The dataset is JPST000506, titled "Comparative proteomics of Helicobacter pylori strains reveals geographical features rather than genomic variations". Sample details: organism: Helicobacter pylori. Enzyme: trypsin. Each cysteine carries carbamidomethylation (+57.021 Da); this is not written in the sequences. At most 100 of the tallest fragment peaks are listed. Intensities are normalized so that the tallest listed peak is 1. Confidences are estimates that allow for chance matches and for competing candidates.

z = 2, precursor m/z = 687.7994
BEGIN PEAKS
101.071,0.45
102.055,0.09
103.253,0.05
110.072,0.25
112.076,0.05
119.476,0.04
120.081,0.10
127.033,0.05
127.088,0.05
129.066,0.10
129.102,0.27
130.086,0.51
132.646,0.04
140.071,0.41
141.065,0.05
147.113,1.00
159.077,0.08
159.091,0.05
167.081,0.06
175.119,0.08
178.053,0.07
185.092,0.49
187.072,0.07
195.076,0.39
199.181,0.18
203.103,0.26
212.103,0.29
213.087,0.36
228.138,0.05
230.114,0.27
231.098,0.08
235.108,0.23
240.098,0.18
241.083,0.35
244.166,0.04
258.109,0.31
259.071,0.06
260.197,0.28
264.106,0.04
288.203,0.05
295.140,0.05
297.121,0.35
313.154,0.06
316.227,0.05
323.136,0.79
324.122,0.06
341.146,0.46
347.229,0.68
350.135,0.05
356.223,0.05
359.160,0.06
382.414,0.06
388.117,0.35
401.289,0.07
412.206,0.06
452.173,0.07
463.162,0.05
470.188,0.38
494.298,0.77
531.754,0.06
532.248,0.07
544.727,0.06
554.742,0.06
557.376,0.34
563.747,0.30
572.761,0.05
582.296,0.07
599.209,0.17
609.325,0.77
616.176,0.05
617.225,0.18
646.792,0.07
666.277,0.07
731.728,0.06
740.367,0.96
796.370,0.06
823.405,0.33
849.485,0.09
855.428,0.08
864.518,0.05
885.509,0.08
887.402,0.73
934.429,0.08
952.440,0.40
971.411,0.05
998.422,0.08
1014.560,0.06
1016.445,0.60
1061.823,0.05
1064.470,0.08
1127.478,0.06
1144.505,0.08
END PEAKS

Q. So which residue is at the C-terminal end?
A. It is lysine (K).

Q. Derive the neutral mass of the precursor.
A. It is 1373.584 Da, since (m/z − 1.00728) × 2 gives that value.

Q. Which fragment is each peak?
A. y1 (147.113) | y2 (260.197) | y3 (347.229) | y4 (494.298) | y5 (609.325) | y6 (740.367) | y7 (887.402) | y8 (1016.445) | y9 (1144.505) | y9^2+ (572.761) | b2 (231.098) | b3 (359.160) | y1-H2O (129.102) | y1-NH3 (130.086) | y7-CH4SO (823.405) | y8-CH4SO (952.440) | y9-NH3 (1127.478) | y9-H2O^2+ (563.747) | b2-H2O (213.087) | b3-H2O (341.146) | b4-H2O (470.188) | b5-H2O (617.225) | a1 (102.055) | a2 (203.103) | internal TQ-H2O (212.103) | internal TQ (230.114) | internal FS (235.108) | internal QE-H2O (240.098) | internal QE (258.109) | internal DFS (350.135) | Q immonium (101.071) | F immonium (120.081)

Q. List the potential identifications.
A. ETQEM[+15.9949]MDFSIK
How sure: 0.98
Alternatives: n/a

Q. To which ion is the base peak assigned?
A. What appears at m/z 147.113 is y1, namely the last residue (K), charge 1+.